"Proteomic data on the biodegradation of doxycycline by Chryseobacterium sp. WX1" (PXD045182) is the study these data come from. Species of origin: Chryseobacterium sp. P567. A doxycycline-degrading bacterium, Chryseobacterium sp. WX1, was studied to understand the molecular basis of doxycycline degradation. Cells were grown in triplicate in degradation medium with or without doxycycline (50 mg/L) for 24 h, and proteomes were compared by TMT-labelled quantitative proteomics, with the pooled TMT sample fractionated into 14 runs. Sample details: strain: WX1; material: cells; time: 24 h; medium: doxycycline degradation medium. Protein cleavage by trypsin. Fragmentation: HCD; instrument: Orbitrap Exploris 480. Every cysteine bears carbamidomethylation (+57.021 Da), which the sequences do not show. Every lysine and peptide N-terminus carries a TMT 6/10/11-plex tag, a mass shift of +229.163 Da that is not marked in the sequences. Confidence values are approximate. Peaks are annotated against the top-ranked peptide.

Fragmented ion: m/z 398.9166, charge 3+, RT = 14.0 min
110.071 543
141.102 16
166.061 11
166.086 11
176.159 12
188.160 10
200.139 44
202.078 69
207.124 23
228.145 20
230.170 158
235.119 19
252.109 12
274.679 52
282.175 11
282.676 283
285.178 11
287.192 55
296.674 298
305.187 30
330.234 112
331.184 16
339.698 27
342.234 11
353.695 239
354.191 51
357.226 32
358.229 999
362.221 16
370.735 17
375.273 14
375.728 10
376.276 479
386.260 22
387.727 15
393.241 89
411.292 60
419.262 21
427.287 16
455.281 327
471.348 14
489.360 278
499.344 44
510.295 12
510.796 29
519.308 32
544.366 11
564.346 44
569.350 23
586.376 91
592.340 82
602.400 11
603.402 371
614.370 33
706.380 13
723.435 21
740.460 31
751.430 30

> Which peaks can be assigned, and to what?
376.276: y1; 489.360: y2; 603.402: y3; 740.460: y4; 370.735: y4++; 419.262: y5++; 287.192: b1; 358.229: b2; 455.281: b3; 592.340: b4; 296.674: b4++; 706.380: b5; 353.695: b5++; 471.348: y2-H2O; 586.376: y3-NH3; 723.435: y4-NH3; 362.221: y4-NH3++; 330.234: a2; 427.287: a3; 564.346: a4; 393.241: prec-NH3+++; 207.124: int. PH-CO; 235.119: int. PH; 252.109: int. HN; 110.071: imm. H; 230.170: whole tag

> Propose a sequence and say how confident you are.
GAPHNIK
Confidence: 0.99
Lower-ranked matches: none